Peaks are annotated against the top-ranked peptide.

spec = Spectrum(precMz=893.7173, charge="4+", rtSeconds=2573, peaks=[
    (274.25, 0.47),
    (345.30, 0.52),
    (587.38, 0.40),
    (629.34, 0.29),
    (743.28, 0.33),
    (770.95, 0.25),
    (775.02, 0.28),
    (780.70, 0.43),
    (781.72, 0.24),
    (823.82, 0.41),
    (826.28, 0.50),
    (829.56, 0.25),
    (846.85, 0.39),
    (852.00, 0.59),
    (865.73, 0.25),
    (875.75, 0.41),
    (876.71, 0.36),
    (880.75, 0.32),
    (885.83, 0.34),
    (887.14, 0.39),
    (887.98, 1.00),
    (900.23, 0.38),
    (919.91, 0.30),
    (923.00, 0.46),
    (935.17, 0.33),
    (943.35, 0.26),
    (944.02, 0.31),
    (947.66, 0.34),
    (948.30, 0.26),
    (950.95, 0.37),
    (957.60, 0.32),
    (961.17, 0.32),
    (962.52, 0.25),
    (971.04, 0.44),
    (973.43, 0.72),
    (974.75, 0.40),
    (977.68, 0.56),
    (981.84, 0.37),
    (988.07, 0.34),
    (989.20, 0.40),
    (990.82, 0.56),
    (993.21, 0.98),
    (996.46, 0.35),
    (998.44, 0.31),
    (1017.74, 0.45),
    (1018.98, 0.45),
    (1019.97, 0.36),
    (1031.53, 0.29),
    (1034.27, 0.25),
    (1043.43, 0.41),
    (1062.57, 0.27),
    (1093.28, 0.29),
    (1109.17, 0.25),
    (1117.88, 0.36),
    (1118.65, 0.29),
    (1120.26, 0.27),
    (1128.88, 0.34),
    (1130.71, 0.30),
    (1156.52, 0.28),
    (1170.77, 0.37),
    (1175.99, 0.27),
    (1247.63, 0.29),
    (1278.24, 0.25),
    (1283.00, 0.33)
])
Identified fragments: 345.30 (y3 +GIR), 587.38 (y5 +LE), 743.28 (y7 +GV), 1017.74 (y9 +C[Carbamidomethyl]N), 900.23 (y16^2), 971.04 (y18^2 +AA), 1062.57 (y29^3), 274.25 (b2 +C[Carbamidomethyl]I), 887.14 (b16^2), 993.21 (b18^2 +LV), 1170.77 (b21^2 +LNQ)
Suggested sequence: C[Carbamidomethyl]IIPNEKKQSGM[Oxidation]IDAALVLNQLTC[Carbamidomethyl]NGVLEGIR at M+1 [70%] / C[Carbamidomethyl]IIP[Oxidation]NEKKQSGMIDAALVLNQLTC[Carbamidomethyl]NGVLEGIR at M+1 [15%]

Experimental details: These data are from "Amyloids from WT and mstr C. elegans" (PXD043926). Material from Caenorhabditis elegans was analysed. Peptides were produced with trypsin as the protease. MS/MS on Orbitrap Fusion Lumos, fragmentation by HCD. Fragment masses are of low resolution, good to about 0.5 m/z.